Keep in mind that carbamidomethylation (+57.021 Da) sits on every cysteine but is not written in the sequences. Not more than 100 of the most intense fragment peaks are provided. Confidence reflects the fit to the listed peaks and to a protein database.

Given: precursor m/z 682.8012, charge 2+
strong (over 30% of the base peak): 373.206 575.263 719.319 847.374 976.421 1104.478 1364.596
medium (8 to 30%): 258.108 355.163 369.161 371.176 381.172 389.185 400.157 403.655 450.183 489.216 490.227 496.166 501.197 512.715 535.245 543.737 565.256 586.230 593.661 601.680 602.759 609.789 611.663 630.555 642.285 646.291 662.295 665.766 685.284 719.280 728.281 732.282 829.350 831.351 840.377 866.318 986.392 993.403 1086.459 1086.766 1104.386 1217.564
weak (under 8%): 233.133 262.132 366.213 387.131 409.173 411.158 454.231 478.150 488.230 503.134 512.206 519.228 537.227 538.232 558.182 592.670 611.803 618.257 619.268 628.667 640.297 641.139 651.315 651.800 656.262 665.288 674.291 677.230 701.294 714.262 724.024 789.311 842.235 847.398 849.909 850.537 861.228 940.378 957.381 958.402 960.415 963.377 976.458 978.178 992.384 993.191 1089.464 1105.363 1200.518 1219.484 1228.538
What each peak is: y3 = 373.206 | y4 = 488.230 | y5 = 575.263 | y6 = 662.295 | y7 = 719.319 | y8 = 847.374 | y9 = 976.421 | y10 = 1104.478 | y11 = 1217.564 | b3 = 389.185 | b5 = 646.291 | b9 = 992.384 | b10 = 1089.464 | y9-H2O = 958.402 | y10-H2O = 1086.459 | y10-H2O^2+ = 543.737 | y11-NH3 = 1200.518 | b3-H2O = 371.176 | b4-CH4SO = 454.231 | b4-NH3 = 501.197 | b6-H2O = 685.284 | a2 = 233.133 | precursor-NH3^2+ = 674.291 | precursor = 1364.596 | int QE = 258.108
Candidates, best first:
1. M[+15.9949]LQEQGSSDPEK (prob. 99%)
Mods: oxidation on M1
Chemical formula: C54H89N15O24S
Calculated mass: 1363.5926 Da
Observed mass: 1363.588 Da

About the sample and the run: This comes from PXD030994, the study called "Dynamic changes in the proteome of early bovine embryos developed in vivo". Sample origin: Bos taurus. Embryo pools lysed, reduced, alkylated and Trypsin/LysC digested with PreOmics iST kit; one embryo-equivalent (~300 ng) on Aurora C18 nanoLC column, 120 min gradient, timsTOF Pro DDA-PASEF; spectral counting quantification. Sample conditions: strain: Holstein (donor dams); material: pooled embryos; setting: developed in vivo; time: 8-12 cell stage. Cleavage enzyme: trypsin. Measured on timsTOF Pro.